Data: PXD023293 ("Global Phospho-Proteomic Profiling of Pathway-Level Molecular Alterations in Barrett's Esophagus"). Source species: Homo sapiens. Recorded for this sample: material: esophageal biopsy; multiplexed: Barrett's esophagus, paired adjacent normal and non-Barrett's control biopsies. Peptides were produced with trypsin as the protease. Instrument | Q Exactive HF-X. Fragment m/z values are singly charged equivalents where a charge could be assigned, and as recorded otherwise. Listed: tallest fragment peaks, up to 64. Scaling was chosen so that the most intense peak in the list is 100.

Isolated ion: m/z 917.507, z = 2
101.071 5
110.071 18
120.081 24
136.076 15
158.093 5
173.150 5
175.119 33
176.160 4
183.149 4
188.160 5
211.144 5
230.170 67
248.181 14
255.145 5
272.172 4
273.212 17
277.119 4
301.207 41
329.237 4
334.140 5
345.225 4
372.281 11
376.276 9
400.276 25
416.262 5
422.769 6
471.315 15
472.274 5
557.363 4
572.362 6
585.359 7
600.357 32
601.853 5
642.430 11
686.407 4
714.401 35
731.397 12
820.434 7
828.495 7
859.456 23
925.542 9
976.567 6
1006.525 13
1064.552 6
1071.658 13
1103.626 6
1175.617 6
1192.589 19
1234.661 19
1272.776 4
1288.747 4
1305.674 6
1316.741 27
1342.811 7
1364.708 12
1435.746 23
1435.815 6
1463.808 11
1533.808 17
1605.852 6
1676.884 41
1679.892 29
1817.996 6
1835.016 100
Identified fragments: imm(Q) at 101.07 | imm(F) at 120.08 | y1-NH3 at 158.09 | y1 at 175.12 | intact tag at 230.17 | a1 at 273.21 | b1 at 301.21 | internal-FGE at 334.14 | y3 at 345.23 | a2 at 372.28 | b2 at 400.28 | y4 at 416.26 | b3 at 471.32 | a4 at 572.36 | b4 at 600.36 | y6 at 642.43 | b5 at 731.40 | y8 at 828.50 | b6 at 859.46 | b7 at 1006.53 | y10 at 1103.63 | b9 at 1192.59 | y11 at 1234.66 | b10 at 1305.67 | y14 at 1533.81
Likeliest peptide: [+229.1629]-AVAEMQFGELLAAVR
Confidence: 0.99
Share of listed intensity explained: 47%; Protein match: Tripartite motif-containing protein 16 (TRIM16, O95361); Organism: Homo sapiens; Measured neutral mass: 1832.999 Da